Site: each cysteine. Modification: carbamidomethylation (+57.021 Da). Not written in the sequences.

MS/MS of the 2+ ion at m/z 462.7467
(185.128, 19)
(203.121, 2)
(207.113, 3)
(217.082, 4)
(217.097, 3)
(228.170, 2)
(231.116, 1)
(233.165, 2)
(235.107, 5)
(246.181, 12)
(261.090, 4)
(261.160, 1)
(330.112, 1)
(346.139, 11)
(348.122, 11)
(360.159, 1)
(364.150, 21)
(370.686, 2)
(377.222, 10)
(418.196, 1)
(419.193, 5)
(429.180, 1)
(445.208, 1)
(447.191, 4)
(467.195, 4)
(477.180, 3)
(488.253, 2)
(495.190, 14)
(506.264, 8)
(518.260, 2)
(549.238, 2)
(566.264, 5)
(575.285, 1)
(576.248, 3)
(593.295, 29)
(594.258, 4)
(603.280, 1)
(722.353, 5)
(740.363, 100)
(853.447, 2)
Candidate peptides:
1. AIFSEMVK [0.99]
Modifications: none | Theoretical neutral mass: 923.4786 Da | Precursor error: +0.2 ppm | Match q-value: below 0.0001 | Protein: Mitochondrial heat shock protein 60-like protein (CTHT_0006080, G0RYB3) | Protein positions: 124-131 | Protein's organism: Chaetomium thermophilum | Precursor neutral mass: 923.479 Da
Fragment ions: y2 (246.181), y3 (377.222), y4 (506.264), y5 (593.295), y6 (740.363), y6++ (370.686), y7 (853.447), b2 (185.128), y2-H2O (228.170), y4-H2O (488.253), y5-H2O (575.285), y6-H2O (722.353), MV-CO internal (203.121), FS-CO internal (207.113), SE internal (217.082), FS-H2O internal (217.097), MV internal (231.116), IF-CO internal (233.165), FS internal (235.107), EM internal (261.090), IF internal (261.160), SEM-H2O internal (330.112), FSE-H2O internal (346.139), SEM internal (348.122), EMV internal (360.159), FSE internal (364.150), SEMV internal (447.191), FSEM internal (495.190)

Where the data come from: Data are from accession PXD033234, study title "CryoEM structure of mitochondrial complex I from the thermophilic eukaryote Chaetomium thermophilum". The sample comes from Thermochaetoides thermophila. Mitochondrial complex I was purified from the thermophilic fungus Chaetomium thermophilum for a cryo-EM structure study. A single proteomic run checks the protein composition of the purified complex. Sample details: material: purified mitochondrial complex I. Proteins were subjected to digestion with trypsin. These are HCD spectra acquired on Orbitrap Fusion Lumos.